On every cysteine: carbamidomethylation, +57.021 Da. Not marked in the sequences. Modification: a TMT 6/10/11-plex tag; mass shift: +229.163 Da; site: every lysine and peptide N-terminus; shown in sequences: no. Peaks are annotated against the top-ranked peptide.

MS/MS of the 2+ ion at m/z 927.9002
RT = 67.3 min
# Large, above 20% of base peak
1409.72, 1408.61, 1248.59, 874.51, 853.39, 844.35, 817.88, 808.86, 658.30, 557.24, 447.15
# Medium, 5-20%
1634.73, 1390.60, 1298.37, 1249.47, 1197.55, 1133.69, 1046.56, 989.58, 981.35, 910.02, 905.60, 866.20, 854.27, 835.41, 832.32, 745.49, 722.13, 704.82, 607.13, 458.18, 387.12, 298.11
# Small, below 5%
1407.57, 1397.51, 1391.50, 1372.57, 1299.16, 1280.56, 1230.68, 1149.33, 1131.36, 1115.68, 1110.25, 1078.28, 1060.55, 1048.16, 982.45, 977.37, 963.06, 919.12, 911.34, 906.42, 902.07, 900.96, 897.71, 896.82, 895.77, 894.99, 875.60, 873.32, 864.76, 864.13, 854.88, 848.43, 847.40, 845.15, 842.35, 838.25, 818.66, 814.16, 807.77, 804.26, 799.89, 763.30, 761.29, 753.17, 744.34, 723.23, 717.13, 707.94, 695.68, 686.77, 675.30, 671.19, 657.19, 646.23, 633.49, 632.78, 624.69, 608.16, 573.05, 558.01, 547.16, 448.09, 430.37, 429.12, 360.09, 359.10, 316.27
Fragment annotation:
y4 447.15
y5 607.13
y6 722.13
y8 866.20
y9 981.35
y10 1110.25
y11 1197.55
y12 1298.37
y13 1397.51
b1 359.10
b2 458.18
b3 557.24
b4 658.30
b5 745.49
b6 874.51
b7 989.58
b8 1046.56
b9 1133.69
b10 1248.59
b11 1408.61
b13 1634.73
b10-H2O 1230.68
b11-H2O 1390.60
parent-H2O++ 919.12
b1 isotope 360.09
y4 isotope 448.09
y5 isotope 608.16
y6 isotope 723.23
b6 isotope 875.60
y9 isotope 982.45
b10 isotope 1249.47
b11-H2O isotope 1391.50
b11 isotope 1409.72
Candidates:
#1 EVVTSEDGSDCPEAM, probability 99%
Formula: C71[13C]4H120N17[15N]O32S2
Backbone bonds with an ion: 12 of 14
Taxon: Homo sapiens
Neutral mass: 1853.786 Da
Cleavage: one end was not made by the enzyme

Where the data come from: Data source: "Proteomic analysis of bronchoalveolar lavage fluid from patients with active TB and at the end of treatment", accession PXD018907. Species: Homo sapiens. Recorded for this sample: material: bronchoalveolar lavage fluid supernatant; mixed groups: active TB pretreatment and end of treatment in one TMT set; extract: albumin and IgG depleted, C18 StageTip fractionated peptides; fraction: fraction 1. Protease for the digest: trypsin. Instrument: Orbitrap Fusion Lumos; fragmentation: CID. Fragment masses are of low resolution, good to about 0.5 m/z.